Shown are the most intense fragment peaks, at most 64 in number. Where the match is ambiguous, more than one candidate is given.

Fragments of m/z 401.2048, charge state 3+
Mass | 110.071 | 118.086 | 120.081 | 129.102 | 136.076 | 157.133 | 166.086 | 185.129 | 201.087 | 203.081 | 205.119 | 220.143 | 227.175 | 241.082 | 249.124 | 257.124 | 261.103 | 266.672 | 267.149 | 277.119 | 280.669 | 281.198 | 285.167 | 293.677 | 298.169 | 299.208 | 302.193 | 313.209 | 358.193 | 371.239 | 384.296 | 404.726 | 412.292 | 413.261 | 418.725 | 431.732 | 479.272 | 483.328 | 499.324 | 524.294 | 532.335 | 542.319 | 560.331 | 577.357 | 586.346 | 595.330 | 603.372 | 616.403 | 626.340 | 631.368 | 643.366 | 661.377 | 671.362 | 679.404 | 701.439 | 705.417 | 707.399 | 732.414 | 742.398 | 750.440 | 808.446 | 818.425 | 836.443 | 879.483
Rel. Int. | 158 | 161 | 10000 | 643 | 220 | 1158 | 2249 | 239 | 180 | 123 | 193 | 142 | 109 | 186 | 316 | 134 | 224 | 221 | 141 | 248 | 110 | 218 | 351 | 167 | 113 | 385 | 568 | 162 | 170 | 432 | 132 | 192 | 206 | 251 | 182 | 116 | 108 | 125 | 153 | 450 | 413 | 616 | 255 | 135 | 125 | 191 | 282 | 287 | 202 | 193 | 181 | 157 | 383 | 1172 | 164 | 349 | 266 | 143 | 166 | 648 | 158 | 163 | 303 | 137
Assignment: RQKFFEEAF
Conf.: secure
PTMs: none
Bond coverage: 6 of 8
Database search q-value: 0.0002
From protein: Dysbindin (DTNBP1, Q96EV8)
Position in protein: 195-203
Observed mass: 1200.593 Da
Interpreted peaks: 166.086 y1 +F; 285.167 b2 +RQ; 413.261 b3 +K; 560.331 b4 +F; 280.669 b4^2; 707.399 b5 +F; 836.443 b6 +E; 418.725 b6^2; 542.319 b4-H2O; 818.425 b6-H2O; 532.335 a4; 679.404 a5; 808.446 a6; 201.087 internal-EA; 249.124 internal-FE-CO; 277.119 internal-FE; 120.081 immonium F

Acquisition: Source species: Homo sapiens. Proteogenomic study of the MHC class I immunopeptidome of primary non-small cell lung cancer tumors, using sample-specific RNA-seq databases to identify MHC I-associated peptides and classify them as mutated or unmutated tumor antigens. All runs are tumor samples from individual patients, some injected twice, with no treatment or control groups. Conditions of this sample: material: lung tumor tissue; clinical group: non-small cell lung carcinoma; extract: MHC class I immunoprecipitation (W6/32), eluted peptides. The peptides went into the measurement without being digested by a protease. Spectra from orbitrap.